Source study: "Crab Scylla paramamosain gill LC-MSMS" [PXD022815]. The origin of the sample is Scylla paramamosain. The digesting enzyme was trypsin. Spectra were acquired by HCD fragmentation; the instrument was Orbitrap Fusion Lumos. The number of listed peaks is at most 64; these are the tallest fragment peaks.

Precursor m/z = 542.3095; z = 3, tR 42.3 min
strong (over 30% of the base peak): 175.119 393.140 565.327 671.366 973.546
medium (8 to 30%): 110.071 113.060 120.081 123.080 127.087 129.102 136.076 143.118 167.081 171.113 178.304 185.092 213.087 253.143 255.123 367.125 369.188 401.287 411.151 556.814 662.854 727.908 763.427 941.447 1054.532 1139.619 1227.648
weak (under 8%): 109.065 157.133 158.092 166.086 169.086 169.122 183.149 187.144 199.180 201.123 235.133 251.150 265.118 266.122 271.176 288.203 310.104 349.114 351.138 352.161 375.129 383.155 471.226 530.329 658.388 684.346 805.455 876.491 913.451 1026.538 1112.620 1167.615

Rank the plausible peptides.
VAIPDRPAFQELIR [99%]

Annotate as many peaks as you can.
120.081 is imm(F); 143.118 is a2; 158.092 is y1-NH3; 171.113 is b2; 175.119 is y1; 185.092 is int(PD-CO); 213.087 is int(PD); 271.176 is y2-NH3; 288.203 is y2; 369.188 is int(PDR); 401.287 is y3; 530.329 is y4; 556.814 is y9-NH3²⁺; 565.327 is y9²⁺; 658.388 is y5; 662.854 is y11-NH3²⁺; 671.366 is y11²⁺; 684.346 is int(PDRPAF); 727.908 is y12²⁺; 763.427 is y13²⁺; 805.455 is y6; 876.491 is y7; 973.546 is y8; 1112.620 is y9-NH3; 1227.648 is y10-NH3